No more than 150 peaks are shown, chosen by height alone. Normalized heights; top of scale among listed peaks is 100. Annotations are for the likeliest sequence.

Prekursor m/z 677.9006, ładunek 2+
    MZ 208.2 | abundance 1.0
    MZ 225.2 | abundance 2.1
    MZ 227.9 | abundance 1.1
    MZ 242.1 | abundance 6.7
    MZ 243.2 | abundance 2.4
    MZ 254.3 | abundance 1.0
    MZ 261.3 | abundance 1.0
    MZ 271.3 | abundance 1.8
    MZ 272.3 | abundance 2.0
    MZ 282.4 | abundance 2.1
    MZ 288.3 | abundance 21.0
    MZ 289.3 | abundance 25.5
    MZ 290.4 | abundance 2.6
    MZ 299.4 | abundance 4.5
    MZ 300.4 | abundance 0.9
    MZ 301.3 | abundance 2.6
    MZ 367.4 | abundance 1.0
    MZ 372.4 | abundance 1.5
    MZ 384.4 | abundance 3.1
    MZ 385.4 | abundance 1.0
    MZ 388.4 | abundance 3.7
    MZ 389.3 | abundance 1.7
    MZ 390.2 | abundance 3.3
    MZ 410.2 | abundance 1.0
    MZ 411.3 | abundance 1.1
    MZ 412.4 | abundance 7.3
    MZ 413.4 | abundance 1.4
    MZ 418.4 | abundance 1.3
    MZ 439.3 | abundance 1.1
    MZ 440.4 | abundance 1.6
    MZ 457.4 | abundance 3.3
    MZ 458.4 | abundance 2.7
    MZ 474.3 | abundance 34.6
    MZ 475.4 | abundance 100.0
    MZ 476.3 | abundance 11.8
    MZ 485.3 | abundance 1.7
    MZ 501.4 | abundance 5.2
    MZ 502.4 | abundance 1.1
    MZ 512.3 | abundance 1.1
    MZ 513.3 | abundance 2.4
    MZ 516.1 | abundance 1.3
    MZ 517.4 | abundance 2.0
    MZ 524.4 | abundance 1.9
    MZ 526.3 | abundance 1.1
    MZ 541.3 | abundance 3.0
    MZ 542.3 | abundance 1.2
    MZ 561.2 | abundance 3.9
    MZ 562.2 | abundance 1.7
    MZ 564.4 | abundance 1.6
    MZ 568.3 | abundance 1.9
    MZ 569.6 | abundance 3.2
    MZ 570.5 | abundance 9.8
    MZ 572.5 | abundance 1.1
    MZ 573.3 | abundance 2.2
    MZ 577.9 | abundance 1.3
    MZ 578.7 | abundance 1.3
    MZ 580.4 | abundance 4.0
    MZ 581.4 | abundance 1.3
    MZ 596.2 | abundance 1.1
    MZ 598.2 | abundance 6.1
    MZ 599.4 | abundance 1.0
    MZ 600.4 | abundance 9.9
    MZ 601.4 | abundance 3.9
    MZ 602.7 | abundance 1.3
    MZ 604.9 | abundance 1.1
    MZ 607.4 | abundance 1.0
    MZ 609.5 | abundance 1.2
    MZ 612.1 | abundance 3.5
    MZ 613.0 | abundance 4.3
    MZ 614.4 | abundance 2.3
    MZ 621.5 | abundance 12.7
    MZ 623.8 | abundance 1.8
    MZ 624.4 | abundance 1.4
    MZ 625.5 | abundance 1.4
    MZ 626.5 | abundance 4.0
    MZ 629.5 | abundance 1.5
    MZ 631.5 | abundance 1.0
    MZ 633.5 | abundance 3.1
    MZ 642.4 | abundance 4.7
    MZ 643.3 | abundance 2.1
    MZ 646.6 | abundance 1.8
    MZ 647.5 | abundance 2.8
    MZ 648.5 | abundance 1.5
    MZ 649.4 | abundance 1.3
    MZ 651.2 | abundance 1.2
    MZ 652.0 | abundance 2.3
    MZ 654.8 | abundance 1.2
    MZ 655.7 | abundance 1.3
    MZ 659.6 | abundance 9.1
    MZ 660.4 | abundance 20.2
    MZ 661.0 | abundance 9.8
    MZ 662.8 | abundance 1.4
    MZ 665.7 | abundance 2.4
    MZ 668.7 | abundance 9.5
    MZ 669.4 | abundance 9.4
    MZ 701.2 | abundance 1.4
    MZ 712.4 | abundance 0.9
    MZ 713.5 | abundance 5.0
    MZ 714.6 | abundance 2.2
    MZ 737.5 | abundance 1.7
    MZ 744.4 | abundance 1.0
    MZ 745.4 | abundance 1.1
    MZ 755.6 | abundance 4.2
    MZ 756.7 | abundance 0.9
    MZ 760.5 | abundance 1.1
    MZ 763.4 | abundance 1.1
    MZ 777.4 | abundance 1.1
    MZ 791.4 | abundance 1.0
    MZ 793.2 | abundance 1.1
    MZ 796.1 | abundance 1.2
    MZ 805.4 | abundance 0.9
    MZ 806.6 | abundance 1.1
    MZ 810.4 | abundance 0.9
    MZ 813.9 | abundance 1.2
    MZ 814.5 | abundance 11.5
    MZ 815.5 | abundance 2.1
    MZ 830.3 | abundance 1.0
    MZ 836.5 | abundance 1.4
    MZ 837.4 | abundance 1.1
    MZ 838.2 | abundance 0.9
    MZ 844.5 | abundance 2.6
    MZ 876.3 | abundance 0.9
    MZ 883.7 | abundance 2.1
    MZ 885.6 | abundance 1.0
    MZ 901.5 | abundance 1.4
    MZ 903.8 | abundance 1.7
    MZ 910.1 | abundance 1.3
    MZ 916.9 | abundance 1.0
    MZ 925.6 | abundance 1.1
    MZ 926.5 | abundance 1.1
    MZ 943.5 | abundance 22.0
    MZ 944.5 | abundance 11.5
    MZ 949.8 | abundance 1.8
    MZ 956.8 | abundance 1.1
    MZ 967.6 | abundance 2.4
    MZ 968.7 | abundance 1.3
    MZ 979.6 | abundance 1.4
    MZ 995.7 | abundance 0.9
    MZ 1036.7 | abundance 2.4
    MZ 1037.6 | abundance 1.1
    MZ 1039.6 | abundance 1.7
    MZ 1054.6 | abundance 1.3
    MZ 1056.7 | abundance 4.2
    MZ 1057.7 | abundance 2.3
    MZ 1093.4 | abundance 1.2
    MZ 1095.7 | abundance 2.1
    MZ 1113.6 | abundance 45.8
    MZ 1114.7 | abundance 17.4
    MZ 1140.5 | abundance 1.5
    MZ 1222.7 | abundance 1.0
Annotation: 301.3 = y3 +GPK | 388.4 = y4 +S | 501.4 = y5 +L | 600.4 = y6 +V | 713.5 = y7 +I | 814.5 = y8 +T | 943.5 = y9 +E | 1056.7 = y10 +I | 1113.6 = y11 +G | 621.5 = y12^2 +Q | 242.1 = b2 +IQ | 299.4 = b3 +G | 412.4 = b4 +I | 541.3 = b5 +E | 642.4 = b6 +T | 755.6 = b7 +I | 967.6 = b9 +VL | 1095.7 = y11-H2O | 225.2 = b2-NH3 | 282.4 = b3-NH3 | 1036.7 = b10-H2O | 384.4 = a4 | 513.3 = a5 | 614.4 = a6 | 668.7 = precursor-H2O^2 | 413.4 = b4 isotope | 502.4 = y5 isotope | 542.3 = b5 isotope | 601.4 = y6 isotope | 643.3 = b6 isotope | 714.6 = y7 isotope | 756.7 = b7 isotope | 815.5 = y8 isotope | 944.5 = y9 isotope | 968.7 = b9 isotope | 1057.7 = y10 isotope | 1114.7 = y11 isotope
Interpretation: IQGIETIVLSGPK
Confidence: confident, 99%
Formula: C61H107N15O19
Calculated mass: 1353.7868 Da
Intensity explained: 35%
Cleavages seen: 10 of 12
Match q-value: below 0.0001
Observed mass: 1353.787 Da
Order not shown by the fragments: G11-K13

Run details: The study's record names Bathymodiolus thermophilus and Bathymodiolus azoricus. Recorded for this sample: material: gill tissue. Digestion was done with trypsin. The fragment scans are low resolution (about ±0.5 m/z).